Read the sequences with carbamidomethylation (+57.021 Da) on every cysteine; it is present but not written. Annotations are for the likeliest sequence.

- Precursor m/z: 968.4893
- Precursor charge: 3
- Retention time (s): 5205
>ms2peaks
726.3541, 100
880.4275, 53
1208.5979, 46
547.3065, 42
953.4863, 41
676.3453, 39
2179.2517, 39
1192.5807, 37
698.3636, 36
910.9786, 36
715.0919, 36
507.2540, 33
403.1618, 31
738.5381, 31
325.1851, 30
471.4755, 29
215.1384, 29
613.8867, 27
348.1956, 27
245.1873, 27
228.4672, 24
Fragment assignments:
- 547.31: y5+
- 676.35: y6+
- 726.35: b7+
- 880.43: b9+
- 698.36: a7+
- 325.19: int(PGLG)
Peptide candidates:
- HLGFAEAPGLGQFQEIQQYIETADIK, low

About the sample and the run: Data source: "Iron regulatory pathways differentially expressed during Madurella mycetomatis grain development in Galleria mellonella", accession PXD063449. Sample organism: Madurella mycetomatis. Sample details: strain: MM55; material: mycelia; treatment: iron limitation; time: 7 days; medium: iron-deplete yeast nitrogen base with glucose and glutamine, pH 6.5; extract: SDS lysate, FASP tryptic digest. enzyme=trypsin. Measured on Q Exactive (HCD).